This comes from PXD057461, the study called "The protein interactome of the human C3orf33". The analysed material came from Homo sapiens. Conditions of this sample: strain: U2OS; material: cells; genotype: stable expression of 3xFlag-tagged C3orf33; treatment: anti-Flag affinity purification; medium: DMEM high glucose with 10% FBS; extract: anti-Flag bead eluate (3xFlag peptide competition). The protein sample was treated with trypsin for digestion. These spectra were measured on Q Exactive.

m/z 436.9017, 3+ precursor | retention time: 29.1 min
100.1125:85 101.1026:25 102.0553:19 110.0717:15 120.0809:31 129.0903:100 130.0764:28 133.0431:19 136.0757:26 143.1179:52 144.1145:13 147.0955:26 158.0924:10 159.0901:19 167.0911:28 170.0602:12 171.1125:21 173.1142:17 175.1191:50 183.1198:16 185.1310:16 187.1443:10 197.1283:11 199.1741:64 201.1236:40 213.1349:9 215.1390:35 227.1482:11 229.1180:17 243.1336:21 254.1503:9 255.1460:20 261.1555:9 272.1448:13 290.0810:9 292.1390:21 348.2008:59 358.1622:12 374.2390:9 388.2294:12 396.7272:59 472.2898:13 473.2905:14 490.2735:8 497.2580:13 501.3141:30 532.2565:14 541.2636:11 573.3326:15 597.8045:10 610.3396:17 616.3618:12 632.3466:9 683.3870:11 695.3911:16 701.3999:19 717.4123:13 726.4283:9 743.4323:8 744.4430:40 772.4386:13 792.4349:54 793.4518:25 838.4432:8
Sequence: LEDLEVIQH[+57.0215]R
ID confidence: 40%
Neutral mass: 1307.683 Da
Labelled peaks: {"102.0553": "E immonium", "110.0717": "H immonium", "158.0924": "y1-NH3", "175.1191": "y1", "215.1390": "a2", "243.1336": "b2", "358.1622": "b3", "497.2580": "y3", "610.3396": "y4", "838.4432": "y6"}